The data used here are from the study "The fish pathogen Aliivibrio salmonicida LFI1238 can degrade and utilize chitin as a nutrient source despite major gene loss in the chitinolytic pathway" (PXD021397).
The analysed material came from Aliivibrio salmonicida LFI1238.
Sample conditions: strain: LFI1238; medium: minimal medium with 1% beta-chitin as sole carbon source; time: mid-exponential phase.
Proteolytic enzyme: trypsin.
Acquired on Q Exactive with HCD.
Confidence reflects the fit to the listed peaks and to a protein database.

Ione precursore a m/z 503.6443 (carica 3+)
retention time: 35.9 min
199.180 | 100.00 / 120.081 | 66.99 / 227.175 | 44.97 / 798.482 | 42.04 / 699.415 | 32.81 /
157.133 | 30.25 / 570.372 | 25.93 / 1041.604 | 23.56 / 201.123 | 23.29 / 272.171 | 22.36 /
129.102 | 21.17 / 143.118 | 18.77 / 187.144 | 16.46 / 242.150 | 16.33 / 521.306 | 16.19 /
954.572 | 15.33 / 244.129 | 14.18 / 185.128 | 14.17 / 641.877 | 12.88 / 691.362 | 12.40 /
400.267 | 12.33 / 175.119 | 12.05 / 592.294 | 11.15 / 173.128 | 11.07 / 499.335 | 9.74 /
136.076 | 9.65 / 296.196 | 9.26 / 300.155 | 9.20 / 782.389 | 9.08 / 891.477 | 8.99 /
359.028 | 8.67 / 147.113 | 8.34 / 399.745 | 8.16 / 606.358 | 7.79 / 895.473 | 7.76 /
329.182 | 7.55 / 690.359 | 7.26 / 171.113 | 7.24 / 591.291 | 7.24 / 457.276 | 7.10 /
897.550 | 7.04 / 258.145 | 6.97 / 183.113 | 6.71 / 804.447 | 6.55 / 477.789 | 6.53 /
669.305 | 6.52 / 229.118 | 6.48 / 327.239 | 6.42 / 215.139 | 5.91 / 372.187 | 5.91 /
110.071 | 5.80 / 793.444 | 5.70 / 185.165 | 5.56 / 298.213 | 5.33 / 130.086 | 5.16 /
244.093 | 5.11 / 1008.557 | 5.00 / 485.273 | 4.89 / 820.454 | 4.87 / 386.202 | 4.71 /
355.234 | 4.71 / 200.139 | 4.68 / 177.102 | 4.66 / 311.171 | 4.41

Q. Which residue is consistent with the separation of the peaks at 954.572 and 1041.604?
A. The distance between the peaks is 87.032, which fits the residue mass of serine (S), 87.032.

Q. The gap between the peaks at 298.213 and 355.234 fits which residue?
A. Observed 57.021, residue mass 57.021, matched to glycine (G).

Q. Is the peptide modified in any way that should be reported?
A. Nope.

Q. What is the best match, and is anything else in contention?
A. ILAGISGVVEAVKPR (0.99)

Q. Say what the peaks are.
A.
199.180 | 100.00 a2 / 120.081 | 66.99 n/a / 227.175 | 44.97 b2 / 798.482 | 42.04 y7 / 699.415 | 32.81 y6 /
157.133 | 30.25 LA-CO internal / 570.372 | 25.93 y5 / 1041.604 | 23.56 y10 / 201.123 | 23.29 IS internal / 272.171 | 22.36 y2 /
129.102 | 21.17 n/a / 143.118 | 18.77 GI-CO internal / 187.144 | 16.46 n/a / 242.150 | 16.33 LAG internal / 521.306 | 16.19 y10²⁺ /
954.572 | 15.33 y9 / 244.129 | 14.18 SGV internal / 185.128 | 14.17 LA internal / 641.877 | 12.88 y13²⁺ / 691.362 | 12.40 n/a /
400.267 | 12.33 y3 / 175.119 | 12.05 y1 / 592.294 | 11.15 n/a / 173.128 | 11.07 IS-CO internal / 499.335 | 9.74 y4 /
136.076 | 9.65 n/a / 296.196 | 9.26 n/a / 300.155 | 9.20 VEA internal / 782.389 | 9.08 n/a / 891.477 | 8.99 n/a /
359.028 | 8.67 n/a / 147.113 | 8.34 n/a / 399.745 | 8.16 y7²⁺ / 606.358 | 7.79 y12²⁺ / 895.473 | 7.76 n/a /
329.182 | 7.55 AGIS internal / 690.359 | 7.26 n/a / 171.113 | 7.24 GI internal / 591.291 | 7.24 n/a / 457.276 | 7.10 n/a /
897.550 | 7.04 y8 / 258.145 | 6.97 GIS internal / 183.113 | 6.71 IS-H2O internal / 804.447 | 6.55 n/a / 477.789 | 6.53 y9²⁺ /
669.305 | 6.52 n/a / 229.118 | 6.48 VE internal / 327.239 | 6.42 a4 / 215.139 | 5.91 n/a / 372.187 | 5.91 n/a /
110.071 | 5.80 n/a / 793.444 | 5.70 n/a / 185.165 | 5.56 n/a / 298.213 | 5.33 b3 / 130.086 | 5.16 n/a /
244.093 | 5.11 n/a / 1008.557 | 5.00 n/a / 485.273 | 4.89 n/a / 820.454 | 4.87 n/a / 386.202 | 4.71 n/a /
355.234 | 4.71 b4 / 200.139 | 4.68 n/a / 177.102 | 4.66 n/a / 311.171 | 4.41 n/a
Likely co-fragmented peptide: FGDAILLLENHNR/3 at m/z 504.60, with y5 669.31, y6 782.39, y7 895.47, y8 1008.56